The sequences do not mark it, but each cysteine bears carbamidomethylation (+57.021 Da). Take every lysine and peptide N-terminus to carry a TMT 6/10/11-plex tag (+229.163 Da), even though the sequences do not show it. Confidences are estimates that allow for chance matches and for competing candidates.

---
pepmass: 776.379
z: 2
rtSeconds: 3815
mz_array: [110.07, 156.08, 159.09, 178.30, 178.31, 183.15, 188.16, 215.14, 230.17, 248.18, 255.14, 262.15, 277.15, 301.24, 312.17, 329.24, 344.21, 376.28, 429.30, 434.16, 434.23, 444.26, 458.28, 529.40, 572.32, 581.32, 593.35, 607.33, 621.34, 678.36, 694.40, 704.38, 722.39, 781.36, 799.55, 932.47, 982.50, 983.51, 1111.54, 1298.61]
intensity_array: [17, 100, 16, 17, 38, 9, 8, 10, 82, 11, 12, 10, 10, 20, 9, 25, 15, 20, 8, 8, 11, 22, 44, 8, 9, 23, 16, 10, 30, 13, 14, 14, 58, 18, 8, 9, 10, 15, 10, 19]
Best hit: VEYTPYEEGVH
Assignment confidence: 0.99
Competing matches: n/a
PTMs: only the fixed ones
Chemical formula: C68[13C]4H103N14[15N]O23
Calculated monoisotopic mass: 1550.7456 Da
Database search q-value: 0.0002
Fragment annotation: 156.08 -> y1 | 255.14 -> y2 | 312.17 -> y3 | 329.24 -> b1 | 458.28 -> b2 | 621.34 -> b3 | 722.39 -> b4 | 982.50 -> b6 | 1111.54 -> b7 | 704.38 -> b4-H2O | 301.24 -> a1 | 593.35 -> a3 | 694.40 -> a4 | 110.07 -> immonium H | 230.17 -> tag ion

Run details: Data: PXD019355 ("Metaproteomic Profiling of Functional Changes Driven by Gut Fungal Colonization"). organism=Mus musculus. Conditions of this sample: material: jejunal tissue. Protein cleavage by trypsin. Tandem mass spectra were obtained on Orbitrap Fusion Lumos by means of HCD fragmentation.